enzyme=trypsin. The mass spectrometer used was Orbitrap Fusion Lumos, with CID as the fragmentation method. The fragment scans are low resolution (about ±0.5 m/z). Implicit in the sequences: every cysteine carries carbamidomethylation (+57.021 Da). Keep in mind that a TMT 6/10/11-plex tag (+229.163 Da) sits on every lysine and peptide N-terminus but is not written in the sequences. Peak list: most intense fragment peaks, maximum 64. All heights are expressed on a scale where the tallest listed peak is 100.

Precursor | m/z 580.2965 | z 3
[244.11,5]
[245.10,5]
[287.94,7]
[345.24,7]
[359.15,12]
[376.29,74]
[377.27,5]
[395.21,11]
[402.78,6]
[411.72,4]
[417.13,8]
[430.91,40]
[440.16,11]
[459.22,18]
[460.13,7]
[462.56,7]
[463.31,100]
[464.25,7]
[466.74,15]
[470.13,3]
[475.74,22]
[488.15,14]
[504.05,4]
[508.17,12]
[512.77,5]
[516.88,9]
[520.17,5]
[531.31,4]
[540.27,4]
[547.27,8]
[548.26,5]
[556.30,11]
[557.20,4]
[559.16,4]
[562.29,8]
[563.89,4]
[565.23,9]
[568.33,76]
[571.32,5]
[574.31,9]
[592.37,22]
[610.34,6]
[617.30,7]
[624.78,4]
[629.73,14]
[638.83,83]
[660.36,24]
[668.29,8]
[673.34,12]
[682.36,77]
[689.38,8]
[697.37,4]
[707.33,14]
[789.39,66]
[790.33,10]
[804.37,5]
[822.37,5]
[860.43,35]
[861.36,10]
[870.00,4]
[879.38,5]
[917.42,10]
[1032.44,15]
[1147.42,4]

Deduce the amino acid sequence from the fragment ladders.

A neutral mass of 1737.868 Da follows from the precursor at m/z 580.2965 with charge 3+.

y ions, from the C-terminus, starting at water plus a proton (19.018):
y1 376.29: +357.27 = K(+229.16)
y2 463.31: +87.02 = S
y3 592.37: +129.06 = E
y4 707.33: +114.96 = D
y5 822.37: +115.04 = D
y6 879.38: +57.01 = G
From: last y ion; to: whole peptide (MH+); difference: 859.49 = a gap, not read here

b-ion series, N-terminus onward, starting at 1.007 (a proton):
b ion 547.27: +546.26 = perhaps M + W, after taking off the terminal +229.16 (order unknown)
b ion 660.36: +113.09 = L/I
b ion 789.39: +129.03 = E
b ion 860.43: +71.04 = A
b ion 917.42: +56.99 = G
b ion 1032.44: +115.02 = D
b ion 1147.42: +114.98 = D
From the last b ion to the whole peptide (MH+, less water): 573.44 = a gap, not read here

What the steps support is [546.26]LEAGDDESK; they leave the rest open. L = Leu or Ile.

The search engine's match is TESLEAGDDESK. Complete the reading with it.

The gap of 546.26 is (tmt)-TES, calculated 546.285.
Calculated mass 1737.867 Da; observed 1737.868 Da.

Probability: 0.99
Annotated peaks: y1-NH3 at 359.15 | y1 at 376.29 | y1 isotope at 377.27 | b5++ at 395.21 | y5++ at 411.72 | b6++ at 430.91 | y6++ at 440.16 | b7++ at 459.22 | y2 at 463.31 | y2 isotope at 464.25 | y7-H2O++ at 466.74 | y7++ at 475.74 | b8++ at 516.88 | y8-H2O++ at 531.31 | y8++ at 540.27 | b3 at 547.27 | b9-H2O++ at 565.23 | y3 at 592.37 | b10-H2O++ at 629.73 | b10++ at 638.83 | b4 at 660.36 | b11-H2O++ at 673.34 | b11++ at 682.36 | y4-H2O at 689.38 | y4 at 707.33 | b5 at 789.39 | b5 isotope at 790.33 | y5-H2O at 804.37 | y5 at 822.37 | b6 at 860.43 | b6 isotope at 861.36 | y6 at 879.38 | b7 at 917.42 | b8 at 1032.44 | b9 at 1147.42